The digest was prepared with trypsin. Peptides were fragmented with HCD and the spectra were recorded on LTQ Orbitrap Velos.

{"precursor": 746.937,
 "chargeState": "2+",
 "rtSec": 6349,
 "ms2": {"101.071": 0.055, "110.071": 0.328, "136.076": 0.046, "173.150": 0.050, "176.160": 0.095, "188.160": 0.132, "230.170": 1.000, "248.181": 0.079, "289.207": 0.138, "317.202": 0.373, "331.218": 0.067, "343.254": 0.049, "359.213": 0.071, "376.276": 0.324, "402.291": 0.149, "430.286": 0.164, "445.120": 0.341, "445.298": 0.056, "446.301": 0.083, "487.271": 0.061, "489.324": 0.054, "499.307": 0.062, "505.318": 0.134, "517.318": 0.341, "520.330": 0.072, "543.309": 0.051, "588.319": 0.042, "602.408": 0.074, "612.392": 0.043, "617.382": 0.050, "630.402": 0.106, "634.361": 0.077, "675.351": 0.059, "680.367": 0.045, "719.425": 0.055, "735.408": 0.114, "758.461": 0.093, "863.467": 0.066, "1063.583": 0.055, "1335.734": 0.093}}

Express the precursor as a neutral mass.
1491.859 Da, obtained as 2 × (m/z − 1.00728).

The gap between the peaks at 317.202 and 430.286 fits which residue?
For a gap of 113.084, the match is leucine or isoleucine (L/I), with residue mass 113.084.

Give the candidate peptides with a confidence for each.
(tmt)-SISIQTEEK(tmt)
Confidence in the match: very high

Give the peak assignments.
[(101.071, "Imm-Q"), (230.170, "whole tag"), (289.207, "a(1)"), (317.202, "b(1)"), (376.276, "y(1)"), (402.291, "a(2)"), (430.286, "b(2)"), (489.324, "a(3)"), (499.307, "b(3)-18"), (505.318, "y(2)"), (517.318, "b(3)"), (602.408, "a(4)"), (612.392, "b(4)-18"), (630.402, "b(4)"), (634.361, "y(3)"), (735.408, "y(4)"), (758.461, "b(5)"), (863.467, "y(5)"), (1063.583, "y(7)")]

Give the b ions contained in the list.
b1, b2, b3, b4 and b5.

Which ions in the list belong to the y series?
y1, y2, y3, y4, y5 and y7.

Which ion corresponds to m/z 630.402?
At m/z 630.402: b(4), corresponding to the first 4 residues (SISI), charge 1+.